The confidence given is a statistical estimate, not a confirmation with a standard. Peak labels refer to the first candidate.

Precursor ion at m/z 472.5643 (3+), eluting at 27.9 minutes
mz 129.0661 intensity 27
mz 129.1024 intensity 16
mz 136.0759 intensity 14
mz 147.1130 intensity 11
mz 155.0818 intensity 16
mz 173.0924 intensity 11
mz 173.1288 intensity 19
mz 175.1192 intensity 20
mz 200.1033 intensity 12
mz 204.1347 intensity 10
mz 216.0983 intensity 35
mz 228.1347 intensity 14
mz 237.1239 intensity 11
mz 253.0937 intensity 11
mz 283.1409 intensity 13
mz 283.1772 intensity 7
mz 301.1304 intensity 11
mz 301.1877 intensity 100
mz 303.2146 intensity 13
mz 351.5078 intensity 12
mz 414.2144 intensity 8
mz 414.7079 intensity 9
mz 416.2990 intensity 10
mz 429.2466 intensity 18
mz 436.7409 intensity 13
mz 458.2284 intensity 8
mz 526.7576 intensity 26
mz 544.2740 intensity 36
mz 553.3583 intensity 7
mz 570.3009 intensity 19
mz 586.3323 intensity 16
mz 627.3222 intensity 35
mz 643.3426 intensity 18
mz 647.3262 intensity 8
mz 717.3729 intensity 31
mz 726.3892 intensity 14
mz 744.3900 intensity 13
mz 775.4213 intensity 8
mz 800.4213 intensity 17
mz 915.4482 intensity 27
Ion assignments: 136.0759 is Y immonium, 173.1288 is a2, 175.1192 is y1, 303.2146 is y2, 351.5078 is y8^3+, 416.2990 is y3, 458.2284 is y7^2+, 526.7576 is y8^2+, 553.3583 is y4, 800.4213 is y6, 915.4482 is y7
Best candidate: VTYHDSC[+57.0215]HLKR
Match probability: 0.90
Molecular formula: C60H94N20O18S
Theoretical neutral mass: 1414.6776 Da
Precursor mass error: -4.6 ppm
Matched intensity: 24%
Backbone bonds with an ion: 7 of 10
Source protein: Putative iron-sulfur cluster-binding protein (HMPREF0397_1653, D5REL8)
Protein positions: 607-617
Precursor neutral mass: 1414.671 Da
Order taken from the database: V1-Y3, S6-C7

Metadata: The sample analysed here came from Fusobacterium nucleatum subsp. nucleatum ATCC 23726. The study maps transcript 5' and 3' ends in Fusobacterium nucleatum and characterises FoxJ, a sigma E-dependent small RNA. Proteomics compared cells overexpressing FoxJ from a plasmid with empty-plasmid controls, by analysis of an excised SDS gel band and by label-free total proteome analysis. Experimental condition: strain: ATCC 23726; material: cells; genome: NZ_CP028109.1. Proteolysis was carried out with trypsin. Acquisition: HCD on Orbitrap Fusion.